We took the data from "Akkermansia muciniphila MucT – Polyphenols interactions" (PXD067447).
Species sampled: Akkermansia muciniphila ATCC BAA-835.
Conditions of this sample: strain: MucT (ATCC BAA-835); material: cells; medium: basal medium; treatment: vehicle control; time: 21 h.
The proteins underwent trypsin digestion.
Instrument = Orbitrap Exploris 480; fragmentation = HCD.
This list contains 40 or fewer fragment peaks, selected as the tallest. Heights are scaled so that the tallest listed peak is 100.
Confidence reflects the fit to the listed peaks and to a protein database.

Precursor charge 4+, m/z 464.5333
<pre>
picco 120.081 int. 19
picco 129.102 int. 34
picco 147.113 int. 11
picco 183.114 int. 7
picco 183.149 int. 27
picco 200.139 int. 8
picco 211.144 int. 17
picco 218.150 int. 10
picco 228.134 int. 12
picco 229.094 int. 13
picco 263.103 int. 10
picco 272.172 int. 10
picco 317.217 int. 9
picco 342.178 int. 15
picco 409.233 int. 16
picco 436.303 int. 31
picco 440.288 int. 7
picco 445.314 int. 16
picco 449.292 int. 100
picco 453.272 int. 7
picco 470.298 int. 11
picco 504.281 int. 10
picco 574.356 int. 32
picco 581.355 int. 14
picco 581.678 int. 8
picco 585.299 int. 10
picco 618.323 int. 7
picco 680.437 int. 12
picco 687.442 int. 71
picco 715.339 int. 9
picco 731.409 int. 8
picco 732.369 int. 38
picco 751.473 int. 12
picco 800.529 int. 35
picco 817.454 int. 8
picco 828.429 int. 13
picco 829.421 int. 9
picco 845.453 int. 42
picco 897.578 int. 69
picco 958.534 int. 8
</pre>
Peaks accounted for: 120.081 is immonium F, 129.102 is y1-H2O, 147.113 is y1, 183.149 is int. LP-CO, 200.139 is a2, 211.144 is int. LP, 218.150 is y2, 228.134 is b2, 229.094 is int. NN, 263.103 is int. DF, 317.217 is y3, 342.178 is b3, 440.288 is y8-H2O++, 445.314 is y4, 449.292 is y8++, 453.272 is int. PLLE, 470.298 is int. LEKV, 504.281 is int. LKDF, 574.356 is y5, 680.437 is int. PLLEKV, 687.442 is y6, 800.529 is y7, 817.454 is a7, 828.429 is b7-NH3, 845.453 is b7, 897.578 is y8, 958.534 is b8
ID: INNLKDFLPLLEKVAK
Estimated confidence: 0.99
Competing matches: none
PTMs: none | Chemical formula: C87H147N21O23 | Backbone bonds with an ion: 11 of 15 | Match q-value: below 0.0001 | Protein: Chaperonin GroEL (groEL, B2UKV8) | Organism: Akkermansia muciniphila | Neutral mass: 1854.104 Da | Order not fixed by the main ion series: I1-N2, L4-F7